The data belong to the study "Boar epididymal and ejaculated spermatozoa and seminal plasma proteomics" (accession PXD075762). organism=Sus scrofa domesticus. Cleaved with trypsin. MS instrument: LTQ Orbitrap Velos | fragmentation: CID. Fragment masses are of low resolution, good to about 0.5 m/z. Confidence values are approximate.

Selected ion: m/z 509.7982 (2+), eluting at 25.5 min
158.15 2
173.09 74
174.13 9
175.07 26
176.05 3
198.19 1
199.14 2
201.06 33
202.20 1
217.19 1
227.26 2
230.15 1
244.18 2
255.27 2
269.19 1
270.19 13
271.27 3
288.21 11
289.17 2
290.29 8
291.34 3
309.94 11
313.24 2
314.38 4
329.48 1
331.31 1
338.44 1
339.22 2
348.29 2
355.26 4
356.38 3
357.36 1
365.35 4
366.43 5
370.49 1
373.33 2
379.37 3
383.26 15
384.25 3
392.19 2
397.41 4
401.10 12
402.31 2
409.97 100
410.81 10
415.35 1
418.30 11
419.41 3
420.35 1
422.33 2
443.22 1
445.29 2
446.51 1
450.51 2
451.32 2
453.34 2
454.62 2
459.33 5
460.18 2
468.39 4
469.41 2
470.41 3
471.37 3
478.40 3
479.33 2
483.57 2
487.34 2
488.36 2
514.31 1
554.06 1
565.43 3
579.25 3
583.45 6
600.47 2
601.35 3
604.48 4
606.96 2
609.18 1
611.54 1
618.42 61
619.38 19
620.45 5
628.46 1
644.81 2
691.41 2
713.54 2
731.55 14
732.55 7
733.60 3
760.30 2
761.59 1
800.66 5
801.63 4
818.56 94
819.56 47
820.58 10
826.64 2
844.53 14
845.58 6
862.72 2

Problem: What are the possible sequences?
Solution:
  TVSLLSKDR (0.99)

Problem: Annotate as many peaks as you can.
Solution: y1 = 175.07, y2 = 290.29, y3 = 418.30, y5 = 618.42, y5^2 = 309.94, y6 = 731.55, y7 = 818.56, y7^2 = 409.97, y8^2 = 459.33, b2 = 201.06, b3 = 288.21, b8 = 844.53, b3-H2O = 270.19, b4-H2O = 383.26, b6-H2O = 583.45, a2 = 173.09, a4 = 373.33, b4-H2O isotope = 384.25, y3 isotope = 419.41, y5 isotope = 619.38, y6 isotope = 732.55, y7 isotope = 819.56, b8 isotope = 845.58

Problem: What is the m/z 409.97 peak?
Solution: m/z 409.97 is assigned as y7^2, that is, the last 7 residues (SLLSKDR), charge 2+.